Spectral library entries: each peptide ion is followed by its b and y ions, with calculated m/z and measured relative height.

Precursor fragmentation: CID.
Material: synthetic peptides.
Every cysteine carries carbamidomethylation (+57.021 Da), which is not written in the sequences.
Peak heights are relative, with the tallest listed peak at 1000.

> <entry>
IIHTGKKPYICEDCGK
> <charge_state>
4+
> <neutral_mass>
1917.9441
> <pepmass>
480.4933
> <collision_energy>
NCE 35
Mass,int,assignment
147.11,10,y1
204.13,15,y2
217.47,5,b6(3+)
227.18,45,b2
233.14,10,b4(2+)
240.10,9,y4(2+)
260.17,4,b7(3+)
304.62,3,y5(2+)
325.70,11,b6(2+)
364.16,155,y3
364.23,155,b3
384.57,132,b10(3+)
384.64,132,y6(2+)
389.75,11,b7(2+)
423.86,26,y10(3+)
437.91,216,b11(3+)
438.28,216,b8(2+)
441.18,28,y7(2+)
465.28,93,b4
466.56,45,y11(3+)
480.93,1,b12(3+)
485.56,6,y12(3+)
519.25,169,y13(3+)
519.27,169,b13(3+)
519.81,169,b9(2+)
522.30,6,b5
522.71,6,y8(2+)
564.93,1000,y14(3+)
571.24,27,y9(2+)
572.61,10,b14(3+)
576.35,55,b10(2+)
591.62,55,b15(3+)
602.63,841,y15(3+)
608.23,158,y5
635.28,31,y10(2+)
650.40,12,b6
656.37,76,b11(2+)
699.33,12,y11(2+)
727.84,33,y12(2+)
768.27,80,y6
778.37,80,y13(2+)
778.40,80,b13(2+)
778.49,80,b7
875.55,1,b8
881.35,5,y7
886.93,1,b15(2+)
1038.61,1,b9
1141.47,4,y9
//

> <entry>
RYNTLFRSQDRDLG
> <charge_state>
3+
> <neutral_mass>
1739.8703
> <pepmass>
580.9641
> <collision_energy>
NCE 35
Mass,int,assignment
189.12,20,y2
217.61,9,b3(2+)
268.13,14,b4(2+)
288.14,28,y5(2+)
304.15,15,y3
320.17,27,b2
324.68,20,b5(2+)
352.17,7,y6(2+)
395.69,10,y7(2+)
398.21,7,b6(2+)
434.21,61,b3
460.25,807,y4
473.74,28,y8(2+)
476.26,306,b7(2+)
519.78,49,b8(2+)
535.26,369,b4
547.27,64,y9(2+)
575.28,1000,y5
583.81,11,b9(2+)
603.81,51,y10(2+)
641.32,984,b10(2+)
648.35,351,b5
654.34,92,y11(2+)
703.34,167,y6
711.36,366,y12(2+)
719.37,54,b11(2+)
790.37,416,y7
792.89,649,y13(2+)
795.41,160,b6
833.43,62,b13(2+)
946.47,17,y8
951.52,8,b7
1038.55,1,b8
1093.54,2,y9
1166.61,2,b9
1206.62,1,y10
1281.63,4,b10
1307.67,1,y11
//

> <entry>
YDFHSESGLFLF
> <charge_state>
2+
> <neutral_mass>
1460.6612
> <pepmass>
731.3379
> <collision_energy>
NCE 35
Mass,int,assignment
279.10,97,b2
279.17,97,y2
390.15,1,b6(2+)
426.17,67,b3
426.24,67,y3
462.18,1,b8(2+)
518.72,34,b9(2+)
518.76,34,y9(2+)
539.32,12,y4
563.22,22,b4
592.26,288,b10(2+)
592.29,288,y10(2+)
596.34,9,y5
648.80,1000,b11(2+)
650.26,27,b5
683.38,25,y6
779.30,67,b6
812.42,5,y7
866.33,37,b7
899.45,13,y8
923.35,17,b8
1036.44,313,b9
1036.51,313,y9
1183.51,413,b10
1183.58,413,y10
1296.59,59,b11
1298.61,3,y11
//

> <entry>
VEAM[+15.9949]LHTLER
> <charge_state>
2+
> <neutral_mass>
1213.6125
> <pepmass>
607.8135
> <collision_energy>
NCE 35
Mass,int,assignment
175.12,29,y1
229.12,79,b2
300.16,49,b3
304.16,48,y2
328.18,11,y5(2+)
349.17,8,b6(2+)
384.72,19,y6(2+)
417.25,104,y3
447.19,54,b4
456.24,3,b8(2+)
458.24,74,y7(2+)
493.76,1000,y8(2+)
518.29,316,y4
558.28,199,y9(2+)
560.27,68,b5
655.35,472,y5
697.33,155,b6
768.44,259,y6
798.38,56,b7
911.47,36,b8
915.47,85,y7
986.51,169,y8
1040.51,95,b9
1115.55,10,y9
//

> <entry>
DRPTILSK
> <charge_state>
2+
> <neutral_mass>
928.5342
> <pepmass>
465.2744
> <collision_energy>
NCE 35
Mass,int,assignment
147.11,31,y1
234.14,125,y2
272.14,41,b2
281.18,1,y5(2+)
329.71,6,y6(2+)
347.23,51,y3
348.71,17,b6(2+)
369.19,2,b3
392.22,20,b7(2+)
407.76,1000,y7(2+)
460.31,3,y4
470.24,9,b4
561.36,3,y5
583.32,125,b5
658.41,96,y6
696.40,328,b6
783.44,159,b7
814.51,1,y7
//

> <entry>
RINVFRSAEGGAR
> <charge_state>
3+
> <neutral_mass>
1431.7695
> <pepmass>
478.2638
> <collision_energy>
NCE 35
Mass,int,assignment
152.09,5,y3(2+)
175.12,167,y1
180.60,2,y4(2+)
192.62,2,b3(2+)
242.16,15,b4(2+)
245.12,8,y5(2+)
246.16,20,y2
270.19,37,b2
280.64,14,y6(2+)
303.18,47,y3
315.69,20,b5(2+)
324.16,5,y7(2+)
360.20,744,y4
384.24,144,b3
393.74,366,b6(2+)
437.26,103,b7(2+)
472.77,23,b8(2+)
475.74,1,y9(2+)
483.30,297,b4
489.24,312,y5
560.28,283,y6
565.81,183,b10(2+)
582.30,296,y11(2+)
594.32,332,b11(2+)
629.84,674,b12(2+)
630.37,1000,b5
638.84,731,y12(2+)
647.31,718,y7
786.47,89,b6
803.41,3,y8
873.51,3,b7
944.54,3,b8
950.48,1,y9
1049.55,1,y10
1073.59,1,b9
1130.61,2,b10
1187.63,2,b11
//